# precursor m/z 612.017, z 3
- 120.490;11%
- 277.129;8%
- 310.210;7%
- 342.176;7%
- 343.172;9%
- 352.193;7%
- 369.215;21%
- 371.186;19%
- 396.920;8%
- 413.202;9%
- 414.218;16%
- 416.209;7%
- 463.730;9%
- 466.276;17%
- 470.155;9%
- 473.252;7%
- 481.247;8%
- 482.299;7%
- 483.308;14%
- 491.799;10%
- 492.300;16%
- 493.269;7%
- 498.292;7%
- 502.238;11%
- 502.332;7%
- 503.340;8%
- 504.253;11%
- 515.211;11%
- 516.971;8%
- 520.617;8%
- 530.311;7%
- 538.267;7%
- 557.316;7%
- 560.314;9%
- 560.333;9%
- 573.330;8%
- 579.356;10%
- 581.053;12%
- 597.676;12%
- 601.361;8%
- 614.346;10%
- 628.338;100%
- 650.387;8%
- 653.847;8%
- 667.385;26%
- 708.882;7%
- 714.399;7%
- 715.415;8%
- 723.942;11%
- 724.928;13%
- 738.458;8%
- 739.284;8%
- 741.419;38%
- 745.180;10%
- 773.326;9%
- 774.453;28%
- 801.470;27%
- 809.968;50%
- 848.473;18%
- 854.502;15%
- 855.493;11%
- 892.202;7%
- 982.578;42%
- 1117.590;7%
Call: [Carbamidomethyl]-SAATLITHPFHVITLR, likely, 65% or something else, long shot, 35%
Observed mass: 1833.029 Da
Assigned peaks: 491.799 is y(8)++; 502.332 is y(4); 560.333 is y(9)++; 614.346 is b(6); 667.385 is y(11)++; 714.399 is b(13)-H2O++; 715.415 is y(12)-NH3++; 723.942 is y(12)++; 738.458 is y(6); 774.453 is y(13)++; 801.470 is y(14)-NH3++; 809.968 is y(14)++; 982.578 is y(8)

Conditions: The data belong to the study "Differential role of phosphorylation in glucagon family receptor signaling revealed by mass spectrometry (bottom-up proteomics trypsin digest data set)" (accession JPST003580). Organism: Homo sapiens. The study asks which C-terminal tail residues of glucagon-family class B1 GPCRs (GCGR, GIPR, GLP-1R) become phosphorylated after agonist stimulation. In this bottom-up dataset, HEK293-derived cells transiently expressing FLAG-tagged GCGR or GIPR were stimulated for 10 min with 1 µM native peptide agonist or DMSO vehicle. In a further GCGR experiment, cells were treated with a biotinylated agonist or antagonist and the receptor was enriched on streptavidin. Receptors were immunoprecipitated or enriched and digested with trypsin for phosphopeptide quantification. Recorded for this sample: strain: FreeStyle 293-F; material: cells; treatment: vehicle (DMSO); time: 10 min. Proteins were digested with trypsin.